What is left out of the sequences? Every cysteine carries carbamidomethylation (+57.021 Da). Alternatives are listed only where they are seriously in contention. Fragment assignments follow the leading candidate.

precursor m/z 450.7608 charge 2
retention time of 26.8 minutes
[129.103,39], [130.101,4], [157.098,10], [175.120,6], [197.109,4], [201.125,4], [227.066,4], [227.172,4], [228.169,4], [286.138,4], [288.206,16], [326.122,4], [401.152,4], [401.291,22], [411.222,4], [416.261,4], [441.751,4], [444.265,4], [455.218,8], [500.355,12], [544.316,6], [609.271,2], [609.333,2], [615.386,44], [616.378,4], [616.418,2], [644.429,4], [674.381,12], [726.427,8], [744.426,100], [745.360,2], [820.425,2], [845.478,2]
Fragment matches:
175.120  y1
288.206  y2
401.291  y3
500.355  y4
615.386  y5
744.426  y6
157.098  b2
286.138  b3
726.427  y6-H2O
129.103  a2
441.751  precursor-H2O(2+)
Best hit: GVEDVILR
Confidence: almost certain, 99%
Modifications: none
Elemental formula: C39H69N11O13
Precursor error: -0.6 ppm
Share of listed intensity explained: 75%
Bonds covered: 6 of 7
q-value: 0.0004
Protein: DNA-binding protein DDB_G0278111 (LOC101498427, A0A1S2YHN9)
Position in protein: 75-82
Measured neutral mass: 899.507 Da
Order taken from the database: G1-V2

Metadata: Sample origin: Cicer arietinum. Cleavage enzyme: trypsin. What were the spectra measured on? TripleTOF 6600.